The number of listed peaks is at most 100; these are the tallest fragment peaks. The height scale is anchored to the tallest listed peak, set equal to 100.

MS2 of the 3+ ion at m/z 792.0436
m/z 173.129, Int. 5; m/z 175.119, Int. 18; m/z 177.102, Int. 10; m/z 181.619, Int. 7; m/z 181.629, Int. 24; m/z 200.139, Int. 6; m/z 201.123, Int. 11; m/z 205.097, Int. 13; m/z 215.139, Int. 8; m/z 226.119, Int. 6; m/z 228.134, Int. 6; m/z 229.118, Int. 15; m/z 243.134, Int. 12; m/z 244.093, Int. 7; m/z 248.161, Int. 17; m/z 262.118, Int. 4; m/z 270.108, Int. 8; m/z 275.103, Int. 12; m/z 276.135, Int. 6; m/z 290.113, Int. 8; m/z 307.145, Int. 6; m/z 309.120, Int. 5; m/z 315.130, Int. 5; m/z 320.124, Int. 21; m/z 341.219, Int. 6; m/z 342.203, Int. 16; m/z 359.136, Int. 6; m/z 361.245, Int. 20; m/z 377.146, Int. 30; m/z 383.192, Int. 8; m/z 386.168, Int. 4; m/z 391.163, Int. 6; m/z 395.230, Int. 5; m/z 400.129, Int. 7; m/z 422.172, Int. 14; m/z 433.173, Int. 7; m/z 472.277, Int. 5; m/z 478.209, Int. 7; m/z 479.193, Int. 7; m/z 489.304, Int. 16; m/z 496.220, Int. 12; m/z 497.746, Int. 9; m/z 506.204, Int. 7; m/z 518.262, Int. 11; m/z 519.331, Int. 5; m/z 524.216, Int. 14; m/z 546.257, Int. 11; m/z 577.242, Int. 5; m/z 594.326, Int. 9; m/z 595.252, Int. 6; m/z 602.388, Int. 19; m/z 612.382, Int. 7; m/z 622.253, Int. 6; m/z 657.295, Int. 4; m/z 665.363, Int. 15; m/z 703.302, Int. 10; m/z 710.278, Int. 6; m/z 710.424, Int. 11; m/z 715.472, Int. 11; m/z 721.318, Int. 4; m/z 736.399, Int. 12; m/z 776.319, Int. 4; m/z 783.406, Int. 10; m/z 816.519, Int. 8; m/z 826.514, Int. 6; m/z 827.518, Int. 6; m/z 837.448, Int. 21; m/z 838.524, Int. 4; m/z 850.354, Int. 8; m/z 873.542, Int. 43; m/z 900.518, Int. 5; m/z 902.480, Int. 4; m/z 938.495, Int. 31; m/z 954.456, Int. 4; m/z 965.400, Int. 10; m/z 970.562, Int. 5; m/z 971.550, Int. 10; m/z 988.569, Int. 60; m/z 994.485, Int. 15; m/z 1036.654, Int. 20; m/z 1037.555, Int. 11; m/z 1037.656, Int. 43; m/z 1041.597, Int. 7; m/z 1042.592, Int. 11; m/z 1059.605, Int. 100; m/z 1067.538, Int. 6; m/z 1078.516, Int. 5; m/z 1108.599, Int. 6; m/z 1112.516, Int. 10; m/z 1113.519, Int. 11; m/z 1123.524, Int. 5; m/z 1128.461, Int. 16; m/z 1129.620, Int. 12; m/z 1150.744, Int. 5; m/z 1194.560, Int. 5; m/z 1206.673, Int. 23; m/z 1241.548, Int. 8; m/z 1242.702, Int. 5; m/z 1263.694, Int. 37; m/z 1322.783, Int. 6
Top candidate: SSSAASMVEEEASAVTTAAAQFTK, probability 0.90
Chemical formula: C98H160N26O40S | Calculated monoisotopic mass: 2373.1006 Da | Explained intensity: 14% | Protein match: Chromodomain-helicase-DNA-binding protein 8 (CHD8, A0A061IJY5) | Position in protein: 2384-2407 | Measured neutral mass: 2373.109 Da
Annotated peaks: y2 +TK = 248.161, y3 +F = 395.230, y5 +AQ = 594.326, y6 +A = 665.363, y7 +A = 736.399, y8 +T = 837.448, y9 +T = 938.495, y10 +V = 1037.555, y11 +A = 1108.599, b7 = 622.253, b8 +V = 721.318, b9 +E = 850.354, b3-H2O = 244.093, b4-H2O = 315.130, b5-H2O = 386.168, b8-H2O = 703.302
Another precursor seems to contribute: DGFGFADGTLLQLTK (2+, m/z 791.91): b3 = 320.124, y3 = 361.245, b4 = 377.146, y4 = 489.304, b5 = 524.216, b6 = 595.252, y5 = 602.388, b7 = 710.278, y6 = 715.472, y7 = 816.519, y8 = 873.542, y9 = 988.569, y10 = 1059.605, y11 = 1206.673, y12 = 1263.694

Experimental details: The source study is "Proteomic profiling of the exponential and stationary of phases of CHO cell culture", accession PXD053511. Taxon: Cricetulus griseus. The sample: strain: CHO-K1GS (non-antibody producing); material: cell pellet; medium: CD FortiCHO with 4 mM L-glutamine; treatment: cycloheximide before harvest; dose: 100 µg/ml for 5 min; time: 96 h (exponential phase). The proteins were cleaved with trypsin. Fragmentation: HCD; instrument: Orbitrap Eclipse.